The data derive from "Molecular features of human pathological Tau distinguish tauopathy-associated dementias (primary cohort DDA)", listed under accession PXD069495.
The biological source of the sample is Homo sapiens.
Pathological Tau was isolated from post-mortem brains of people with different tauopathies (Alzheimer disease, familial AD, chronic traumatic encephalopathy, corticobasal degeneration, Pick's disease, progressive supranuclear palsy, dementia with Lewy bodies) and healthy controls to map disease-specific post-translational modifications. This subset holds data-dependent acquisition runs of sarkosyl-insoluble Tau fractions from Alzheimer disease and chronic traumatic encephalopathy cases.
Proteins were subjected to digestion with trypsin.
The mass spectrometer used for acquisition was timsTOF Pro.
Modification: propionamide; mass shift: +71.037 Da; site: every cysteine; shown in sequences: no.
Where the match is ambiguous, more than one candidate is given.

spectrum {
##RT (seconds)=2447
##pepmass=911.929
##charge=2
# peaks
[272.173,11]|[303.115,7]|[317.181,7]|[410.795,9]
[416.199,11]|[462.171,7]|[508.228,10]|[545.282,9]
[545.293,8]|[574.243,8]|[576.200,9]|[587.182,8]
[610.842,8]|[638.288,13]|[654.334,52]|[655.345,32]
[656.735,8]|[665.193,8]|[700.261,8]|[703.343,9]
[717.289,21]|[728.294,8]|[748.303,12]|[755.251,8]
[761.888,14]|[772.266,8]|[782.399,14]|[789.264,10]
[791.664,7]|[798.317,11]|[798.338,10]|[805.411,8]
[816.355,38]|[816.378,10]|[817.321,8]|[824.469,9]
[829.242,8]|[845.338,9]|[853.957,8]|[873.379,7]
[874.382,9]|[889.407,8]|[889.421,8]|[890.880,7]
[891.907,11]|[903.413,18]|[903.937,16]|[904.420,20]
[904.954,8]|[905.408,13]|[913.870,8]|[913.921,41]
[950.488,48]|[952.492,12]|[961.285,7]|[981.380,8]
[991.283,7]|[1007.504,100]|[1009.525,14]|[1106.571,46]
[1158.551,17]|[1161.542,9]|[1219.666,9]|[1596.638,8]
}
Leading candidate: GDECQLVGPAQPSHWK
Confidence: probable
PTMs: only the fixed ones; Molecular formula: C79H119N23O25S; Monoisotopic mass: 1821.8468 Da; Explained intensity: 45%; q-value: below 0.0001; Protein match: Plectin (PLEC, Q15149); Species: Homo sapiens; Measured neutral mass: 1821.843 Da; Residues the ladder does not order: G1-Q5, P9-A10, P12-K16
Annotation: 1007.504 y9+; 654.334 y5+; 950.488 y8+; 1106.571 y10+; 816.355 b7+; 717.289 b6+; 903.413 precursor-NH3++; 782.399 y6+; 416.199 int CQL; 508.228 int PSHW; 798.338 b7-H2O+; 1219.666 y11+; 545.282 y10-NH3++; 700.261 b6-NH3+; 587.182 b5-NH3+; 873.379 b8+; 303.115 int CQ